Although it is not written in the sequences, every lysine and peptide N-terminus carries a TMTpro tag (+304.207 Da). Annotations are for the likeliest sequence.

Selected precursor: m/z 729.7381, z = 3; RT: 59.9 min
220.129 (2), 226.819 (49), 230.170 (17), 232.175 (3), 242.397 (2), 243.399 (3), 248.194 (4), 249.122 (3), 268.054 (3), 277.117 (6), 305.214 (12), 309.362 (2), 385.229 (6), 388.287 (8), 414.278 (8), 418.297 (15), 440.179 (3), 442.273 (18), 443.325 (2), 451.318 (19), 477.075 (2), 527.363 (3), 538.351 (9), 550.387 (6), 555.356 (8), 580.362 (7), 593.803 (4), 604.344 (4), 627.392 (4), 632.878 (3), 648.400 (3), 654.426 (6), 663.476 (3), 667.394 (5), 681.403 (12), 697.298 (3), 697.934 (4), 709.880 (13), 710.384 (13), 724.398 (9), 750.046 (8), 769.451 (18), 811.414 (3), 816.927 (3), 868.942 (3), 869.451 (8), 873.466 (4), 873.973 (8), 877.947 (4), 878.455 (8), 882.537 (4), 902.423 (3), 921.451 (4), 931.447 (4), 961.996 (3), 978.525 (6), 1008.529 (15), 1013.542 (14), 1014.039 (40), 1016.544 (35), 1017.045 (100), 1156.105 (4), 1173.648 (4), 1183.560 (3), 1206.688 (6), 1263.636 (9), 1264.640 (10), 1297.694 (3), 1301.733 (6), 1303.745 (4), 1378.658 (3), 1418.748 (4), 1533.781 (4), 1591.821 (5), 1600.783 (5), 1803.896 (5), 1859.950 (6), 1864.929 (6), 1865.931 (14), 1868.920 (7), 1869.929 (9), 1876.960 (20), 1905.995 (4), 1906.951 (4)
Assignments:
y1 451.318
y9 1418.748
y9(2+) 709.880
y10 1533.781
y11(2+) 816.927
y12(2+) 873.466
b1 442.273
b2 555.356
b3 654.426
b4 769.451
b4(2+) 385.229
b5 882.537
b7 1173.648
b12(2+) 868.942
a1 414.278
a2 527.363
intact tag 305.214
y9(2+)+i 710.384
Candidate sequences:
  HLVDLYQQQGVEK and a sodium ion in place of a proton (+21.982 Da), position not fixed by the fragments: 0.90
Observed mass: 2186.192 Da

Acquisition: The digestion used trypsin. Which instrument? Orbitrap Fusion Lumos.